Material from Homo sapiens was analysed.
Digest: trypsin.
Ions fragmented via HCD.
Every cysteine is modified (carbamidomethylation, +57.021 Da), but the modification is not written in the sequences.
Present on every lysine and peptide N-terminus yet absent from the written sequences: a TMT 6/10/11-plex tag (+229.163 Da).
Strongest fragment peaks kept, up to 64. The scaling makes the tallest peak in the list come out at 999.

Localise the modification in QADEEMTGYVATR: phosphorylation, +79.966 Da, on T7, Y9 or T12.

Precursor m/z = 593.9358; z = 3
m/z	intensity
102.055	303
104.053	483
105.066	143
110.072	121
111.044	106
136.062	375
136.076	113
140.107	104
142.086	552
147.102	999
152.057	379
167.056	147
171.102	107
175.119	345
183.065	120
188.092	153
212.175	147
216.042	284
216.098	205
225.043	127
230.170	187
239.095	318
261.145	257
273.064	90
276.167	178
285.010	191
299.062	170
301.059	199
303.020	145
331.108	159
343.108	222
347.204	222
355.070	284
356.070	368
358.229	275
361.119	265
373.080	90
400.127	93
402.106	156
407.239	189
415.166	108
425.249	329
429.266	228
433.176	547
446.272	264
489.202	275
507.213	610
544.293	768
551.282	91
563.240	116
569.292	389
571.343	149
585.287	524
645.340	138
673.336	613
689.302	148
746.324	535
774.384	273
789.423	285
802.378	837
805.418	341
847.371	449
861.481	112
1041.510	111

The ions y5 at 689.302 and y6 at 746.324 fit Y9 and not T7. The ion evidence from y2 at 276.167, y3 at 347.204 and y4 at 446.272 matches a modified Y9 and not a modification on T12. The site is Y9, and the peptide is written QADEEMTGY[Phospho]VATR.

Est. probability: 0.99
Annotated peaks:
y1: 175.119
y2: 276.167
y3: 347.204
y4: 446.272
y5: 689.302
y6: 746.324
y7: 847.371
b1: 358.229
b2: 429.266
b3: 544.293
b4: 673.336
b5: 802.378
a4: 645.340
a5: 774.384
internal GY[Phospho]V: 400.127
internal TGY[Phospho]: 402.106
immonium E: 102.055
immonium M: 104.053
immonium Y: 136.076
immonium Y(ph): 216.042
cleaved tag: 230.170